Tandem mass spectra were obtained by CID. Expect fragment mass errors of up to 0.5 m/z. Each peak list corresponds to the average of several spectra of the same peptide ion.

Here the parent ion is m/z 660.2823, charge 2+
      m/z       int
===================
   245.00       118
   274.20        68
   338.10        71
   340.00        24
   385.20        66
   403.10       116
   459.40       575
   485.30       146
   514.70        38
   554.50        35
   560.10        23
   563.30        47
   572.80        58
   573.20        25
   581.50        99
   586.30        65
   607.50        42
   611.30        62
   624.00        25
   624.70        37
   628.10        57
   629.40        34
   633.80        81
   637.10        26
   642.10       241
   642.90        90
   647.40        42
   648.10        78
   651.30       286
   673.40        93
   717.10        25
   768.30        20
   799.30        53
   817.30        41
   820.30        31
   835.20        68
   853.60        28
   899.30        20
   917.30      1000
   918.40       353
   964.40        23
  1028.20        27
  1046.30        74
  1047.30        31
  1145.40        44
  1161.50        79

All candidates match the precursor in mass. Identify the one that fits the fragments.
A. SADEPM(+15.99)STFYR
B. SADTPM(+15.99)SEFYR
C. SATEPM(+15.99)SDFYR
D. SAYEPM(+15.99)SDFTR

SADEPM(+15.99)STFYR (A).

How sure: firm
Marked peaks:
338.10 y2
485.30 y3
586.30 y4
673.40 y5
820.30 y6
917.30 y7
459.40 y7++
1046.30 y8
1161.50 y9
581.50 y9++
274.20 b3
403.10 b4
647.40 b6
835.20 b8
1145.40 b10
899.30 y7-H2O
385.20 b4-H2O
817.30 b8-H2O
964.40 b9-H2O
651.30 precursor-H2O++
918.40 y7 isotope
1047.30 y8 isotope